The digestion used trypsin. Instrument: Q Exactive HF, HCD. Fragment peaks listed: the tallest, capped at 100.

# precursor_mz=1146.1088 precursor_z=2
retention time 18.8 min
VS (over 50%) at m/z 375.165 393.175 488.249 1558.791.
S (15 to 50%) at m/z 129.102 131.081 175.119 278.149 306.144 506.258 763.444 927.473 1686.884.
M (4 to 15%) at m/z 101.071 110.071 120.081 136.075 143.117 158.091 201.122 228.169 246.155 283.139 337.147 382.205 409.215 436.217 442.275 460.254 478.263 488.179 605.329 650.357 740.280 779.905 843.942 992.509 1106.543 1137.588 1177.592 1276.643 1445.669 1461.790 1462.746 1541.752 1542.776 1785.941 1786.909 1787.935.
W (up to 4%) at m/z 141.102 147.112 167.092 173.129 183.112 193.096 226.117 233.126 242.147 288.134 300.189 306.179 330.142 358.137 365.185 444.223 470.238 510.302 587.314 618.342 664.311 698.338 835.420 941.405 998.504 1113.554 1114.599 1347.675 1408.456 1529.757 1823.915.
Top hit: (cam)-TFSIVKPNAVANNDIGAIYAR
Estimated confidence: 75%
Fragment annotation:
175.119 → y1+
246.155 → y2+
409.215 → y3+
650.357 → y6+
763.444 → y7+
992.509 → y9+
1106.543 → y10+
1177.592 → y11+
1276.643 → y12+
1347.675 → y13+
1558.791 → y15+
779.905 → y15++
1686.884 → y16+
843.942 → y16++
1785.941 → y17+
306.144 → b2+
393.175 → b3+
506.258 → b4+
605.329 → b5+
1114.599 → b10+
158.091 → y1-NH3+
1541.752 → y15-NH3+
835.420 → y16-NH3++
288.134 → b2-H2O+
375.165 → b3-H2O+
488.249 → b4-H2O+
587.314 → b5-H2O+
927.473 → b8-NH3+
131.081 → a1+
278.149 → a2+
365.185 → a3+
478.263 → a4+
1137.588 → p-NH3++
173.129 → int. SI-CO
183.112 → int. SI-H2O
201.122 → int. SI
228.169 → int. VK
242.147 → int. AVA
283.139 → int. PNA
300.189 → int. SIV
382.205 → int. PNAV
120.081 → Imm-F
136.075 → Imm-Y